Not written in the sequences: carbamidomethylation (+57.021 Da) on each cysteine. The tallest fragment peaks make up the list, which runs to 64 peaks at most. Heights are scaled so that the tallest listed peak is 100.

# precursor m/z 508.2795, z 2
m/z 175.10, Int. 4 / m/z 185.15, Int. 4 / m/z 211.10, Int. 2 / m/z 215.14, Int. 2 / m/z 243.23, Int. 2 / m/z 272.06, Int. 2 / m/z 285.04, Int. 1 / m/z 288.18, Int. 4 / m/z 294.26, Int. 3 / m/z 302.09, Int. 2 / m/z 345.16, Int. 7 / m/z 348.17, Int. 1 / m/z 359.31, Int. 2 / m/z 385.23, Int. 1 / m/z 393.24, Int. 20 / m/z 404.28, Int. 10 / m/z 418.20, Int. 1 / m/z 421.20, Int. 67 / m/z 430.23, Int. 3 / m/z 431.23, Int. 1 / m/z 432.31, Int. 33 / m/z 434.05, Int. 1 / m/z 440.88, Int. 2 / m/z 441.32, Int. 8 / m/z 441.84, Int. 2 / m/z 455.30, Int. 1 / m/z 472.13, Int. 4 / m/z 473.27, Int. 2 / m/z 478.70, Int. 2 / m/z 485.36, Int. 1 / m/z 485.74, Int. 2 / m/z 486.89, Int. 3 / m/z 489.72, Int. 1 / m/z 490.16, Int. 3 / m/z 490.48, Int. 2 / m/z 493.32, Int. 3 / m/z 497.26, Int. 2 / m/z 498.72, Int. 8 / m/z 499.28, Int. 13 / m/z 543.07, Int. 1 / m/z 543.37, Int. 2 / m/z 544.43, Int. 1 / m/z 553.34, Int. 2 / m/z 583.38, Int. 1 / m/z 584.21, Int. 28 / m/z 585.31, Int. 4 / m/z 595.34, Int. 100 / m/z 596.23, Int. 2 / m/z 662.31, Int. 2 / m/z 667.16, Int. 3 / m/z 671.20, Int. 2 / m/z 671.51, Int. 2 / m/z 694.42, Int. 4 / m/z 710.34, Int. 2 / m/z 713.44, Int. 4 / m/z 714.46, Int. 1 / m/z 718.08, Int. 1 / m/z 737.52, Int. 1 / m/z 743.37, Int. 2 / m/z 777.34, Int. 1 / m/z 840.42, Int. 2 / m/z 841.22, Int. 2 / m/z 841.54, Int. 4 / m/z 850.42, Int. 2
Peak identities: {"175.10": "y1", "288.18": "y2", "345.16": "y3", "432.31": "y4", "595.34": "y5", "694.42": "y6", "421.20": "b4", "584.21": "b5", "671.20": "b6", "841.54": "b8", "294.26": "a3", "393.24": "a4", "404.28": "y7++ or b4-NH3", "499.28": "prec-H2O++", "585.31": "b5 13C", "596.23": "y5 13C"}
Candidate: [Gln->pyro-Glu]-QPLVYSGLR
Estimated confidence: very high, 99%
Elemental formula: C47H74N12O13
Mass error: -5.3 ppm
Share of listed intensity explained: 75%
Protein: Uncharacterized protein (AB1Y20_011128, A0AB34IKY5)
Protein positions: 289-297
Species: Prymnesium parvum
Observed mass: 1014.544 Da
Stretches of unproven order: Q1-L3

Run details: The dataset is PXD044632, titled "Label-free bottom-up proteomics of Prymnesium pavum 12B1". The analysed material came from Prymnesium parvum. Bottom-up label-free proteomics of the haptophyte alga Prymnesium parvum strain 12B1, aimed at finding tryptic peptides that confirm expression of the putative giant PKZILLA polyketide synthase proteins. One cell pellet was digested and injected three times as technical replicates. Sample conditions: strain: 12B1; material: lyophilized cell pellet; extract: tryptic peptides (urea/SDS lysate). Proteins were digested with trypsin. Fragmentation was carried out by CID, with Orbitrap Fusion as the instrument. Fragment m/z values are accurate only to about 0.5.